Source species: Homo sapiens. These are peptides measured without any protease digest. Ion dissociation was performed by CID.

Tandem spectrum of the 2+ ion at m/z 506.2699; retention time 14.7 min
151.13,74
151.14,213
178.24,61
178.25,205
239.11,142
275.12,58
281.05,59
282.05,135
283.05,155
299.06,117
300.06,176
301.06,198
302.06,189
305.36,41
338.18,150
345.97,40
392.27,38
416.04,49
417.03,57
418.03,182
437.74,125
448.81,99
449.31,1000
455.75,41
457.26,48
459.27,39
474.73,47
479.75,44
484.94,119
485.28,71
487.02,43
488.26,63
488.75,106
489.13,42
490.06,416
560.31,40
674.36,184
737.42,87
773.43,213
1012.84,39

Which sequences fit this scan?
THVNTGRNL, very high

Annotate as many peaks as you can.
239.11 = b2; 338.18 = b3; 455.75 = y8++; 459.27 = y4; 560.31 = y5; 674.36 = y6; 773.43 = y7

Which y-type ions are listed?
y4, y5, y6, y7 and y8.

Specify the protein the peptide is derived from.
Stromal cell-derived factor 2 (SDF2, Q99470), residues 95 to 103.

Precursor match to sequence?
Error -0.5 ppm vs. calculated m/z 506.2701.

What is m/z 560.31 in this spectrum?
Peak at m/z 560.31, assigned y5: the last 5 residues (TGRNL), charge 1+.